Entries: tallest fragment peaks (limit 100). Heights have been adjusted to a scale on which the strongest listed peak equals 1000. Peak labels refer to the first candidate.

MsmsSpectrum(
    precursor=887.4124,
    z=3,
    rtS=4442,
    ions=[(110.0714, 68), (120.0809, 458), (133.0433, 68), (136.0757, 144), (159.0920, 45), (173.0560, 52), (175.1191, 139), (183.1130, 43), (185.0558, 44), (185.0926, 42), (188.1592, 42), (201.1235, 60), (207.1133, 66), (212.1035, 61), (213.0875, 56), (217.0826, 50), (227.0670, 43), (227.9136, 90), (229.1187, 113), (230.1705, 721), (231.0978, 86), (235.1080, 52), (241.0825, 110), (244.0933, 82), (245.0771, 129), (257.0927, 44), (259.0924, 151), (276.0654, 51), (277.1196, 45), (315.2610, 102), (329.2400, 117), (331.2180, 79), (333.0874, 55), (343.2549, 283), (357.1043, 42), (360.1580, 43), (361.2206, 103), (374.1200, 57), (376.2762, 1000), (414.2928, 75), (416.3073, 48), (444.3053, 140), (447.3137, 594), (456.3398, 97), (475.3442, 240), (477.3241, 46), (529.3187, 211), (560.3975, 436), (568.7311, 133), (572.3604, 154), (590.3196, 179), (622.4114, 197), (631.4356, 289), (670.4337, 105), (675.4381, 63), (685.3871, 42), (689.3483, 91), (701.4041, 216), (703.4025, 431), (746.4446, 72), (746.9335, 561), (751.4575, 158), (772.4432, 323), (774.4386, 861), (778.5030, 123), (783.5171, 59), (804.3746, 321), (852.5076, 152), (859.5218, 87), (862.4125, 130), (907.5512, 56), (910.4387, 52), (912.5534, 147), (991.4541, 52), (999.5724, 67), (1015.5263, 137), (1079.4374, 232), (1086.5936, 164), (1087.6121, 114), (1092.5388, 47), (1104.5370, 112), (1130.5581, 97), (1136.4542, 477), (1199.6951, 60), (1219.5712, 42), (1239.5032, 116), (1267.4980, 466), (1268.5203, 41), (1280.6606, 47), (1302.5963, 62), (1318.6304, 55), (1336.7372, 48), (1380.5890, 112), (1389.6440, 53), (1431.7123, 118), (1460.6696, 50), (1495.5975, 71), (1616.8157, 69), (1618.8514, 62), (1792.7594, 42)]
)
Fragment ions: {"376.2762": "y(1) +K[TMT6plex]", "447.3137": "y(2) +A", "560.3975": "y(3) +L", "631.4356": "y(4) +A", "778.5030": "y(5) +F", "907.5512": "y(6) +E", "1280.6606": "y(9) +DEE", "343.2549": "b(1) +[TMT6plex]-L", "414.2928": "b(2) +A", "529.3187": "b(3) +D", "689.3483": "b(4) +C[Carbamidomethyl]", "804.3746": "b(5) +D", "1079.4374": "b(7) +C[Carbamidomethyl]D", "1136.4542": "b(8) +G", "1267.4980": "b(9) +M", "1380.5890": "b(10) +L", "1495.5975": "b(11) +D", "315.2610": "a(1)", "1239.5032": "a(9)", "333.0874": "internal-C[Carbamidomethyl]DG", "360.1580": "internal-MLD", "374.1200": "internal-DEE", "120.0809": "imm(F)", "133.0433": "imm(C(cam))", "230.1705": "tag ion"}
Sequence: [TMT6plex]-LADC[Carbamidomethyl]DC[Carbamidomethyl]DGMLDEEEFALAK[TMT6plex] (confidence 99%)
Modified residues: a TMT 6/10/11-plex tag on the N-terminus, carbamidomethylation on C4, carbamidomethylation on C6 and a TMT 6/10/11-plex tag on K19
Mass error: -2.5 ppm
Backbone bonds with an ion: 16 of 18
From protein: EH domain-containing protein 4 (EHD4, Q9H223)
Order not fixed by the main ion series: C6-D7

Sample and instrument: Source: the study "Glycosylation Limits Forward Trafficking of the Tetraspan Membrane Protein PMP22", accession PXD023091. The sample was taken from Homo sapiens. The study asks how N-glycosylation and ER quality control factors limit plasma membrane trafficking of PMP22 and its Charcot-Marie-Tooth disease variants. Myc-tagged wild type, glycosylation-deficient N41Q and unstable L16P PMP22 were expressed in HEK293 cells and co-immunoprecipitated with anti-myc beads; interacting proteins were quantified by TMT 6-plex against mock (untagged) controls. Cleavage enzyme: trypsin. The data were collected using HCD fragmentation.